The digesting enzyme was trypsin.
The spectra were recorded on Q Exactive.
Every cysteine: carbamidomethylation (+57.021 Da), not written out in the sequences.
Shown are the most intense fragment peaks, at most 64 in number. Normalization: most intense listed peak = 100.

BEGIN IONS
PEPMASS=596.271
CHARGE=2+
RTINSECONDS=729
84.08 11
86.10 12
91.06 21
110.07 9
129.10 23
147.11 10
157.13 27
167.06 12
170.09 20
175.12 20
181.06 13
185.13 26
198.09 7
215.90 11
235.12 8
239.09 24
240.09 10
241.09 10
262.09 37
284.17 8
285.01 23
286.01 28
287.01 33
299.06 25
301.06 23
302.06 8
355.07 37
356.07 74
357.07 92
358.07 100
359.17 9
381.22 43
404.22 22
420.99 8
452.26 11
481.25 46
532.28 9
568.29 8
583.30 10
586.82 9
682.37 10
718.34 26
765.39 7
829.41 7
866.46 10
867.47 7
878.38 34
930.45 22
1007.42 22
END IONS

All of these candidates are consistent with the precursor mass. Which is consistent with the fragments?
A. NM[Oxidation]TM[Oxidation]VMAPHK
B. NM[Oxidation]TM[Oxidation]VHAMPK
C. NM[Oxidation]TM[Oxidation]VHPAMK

A fits best. Matched fragment ions of the b and y series: 9 for A, 6 for B and 6 for C.

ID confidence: 99%
Assigned peaks:
381.22: y3
262.09: b2
129.10: y1-H2O
930.45: y8
84.08: Imm-K-NH3
452.26: y4
866.46: y8-CH4SO
583.30: y5
682.37: y6
147.11: y1
110.07: Imm-H
284.17: y2
829.41: y7
198.09: b2-CH4SO